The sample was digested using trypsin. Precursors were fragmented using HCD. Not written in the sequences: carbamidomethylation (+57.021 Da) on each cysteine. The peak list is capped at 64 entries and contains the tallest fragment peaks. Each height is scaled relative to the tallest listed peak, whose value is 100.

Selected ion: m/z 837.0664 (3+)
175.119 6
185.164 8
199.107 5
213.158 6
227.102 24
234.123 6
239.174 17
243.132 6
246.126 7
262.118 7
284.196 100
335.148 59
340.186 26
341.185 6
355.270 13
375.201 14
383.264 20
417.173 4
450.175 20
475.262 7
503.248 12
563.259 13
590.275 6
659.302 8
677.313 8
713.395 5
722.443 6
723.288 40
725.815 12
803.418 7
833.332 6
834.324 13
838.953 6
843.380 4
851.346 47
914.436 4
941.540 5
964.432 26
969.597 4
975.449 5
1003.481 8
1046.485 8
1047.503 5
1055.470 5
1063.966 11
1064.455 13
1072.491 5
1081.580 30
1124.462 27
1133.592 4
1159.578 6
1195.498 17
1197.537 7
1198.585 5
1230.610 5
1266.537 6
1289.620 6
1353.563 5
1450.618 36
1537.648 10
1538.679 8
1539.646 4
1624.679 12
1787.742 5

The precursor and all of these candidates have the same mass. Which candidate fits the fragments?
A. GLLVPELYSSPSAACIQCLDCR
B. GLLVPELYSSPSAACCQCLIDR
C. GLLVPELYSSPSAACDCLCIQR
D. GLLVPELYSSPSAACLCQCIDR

The answer is A. Matched ions (b and y): 20 for A, 15 for B, 15 for C and 17 for D.

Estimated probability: 99%
Labelled peaks: 175.119 (y1), 185.164 (internal-LV-CO), 199.107 (internal-PE-CO), 213.158 (internal-LV), 227.102 (internal-PE), 243.132 (internal-EL), 284.196 (b3), 335.148 (y2), 340.186 (internal-PEL), 355.270 (a4), 383.264 (b4), 417.173 (y6-H2O(2+)), 450.175 (y3), 503.248 (internal-PELY), 563.259 (y4), 677.313 (internal-PELYSS), 722.443 (b7), 723.288 (y5), 725.815 (y12(2+)), 833.332 (y6-H2O), 834.324 (y6-NH3), 851.346 (y6), 964.432 (y7), 1063.966 (y18(2+)), 1124.462 (y8), 1195.498 (y9), 1266.537 (y10), 1353.563 (y11), 1450.618 (y12), 1537.648 (y13), 1624.679 (y14), 1787.742 (y15)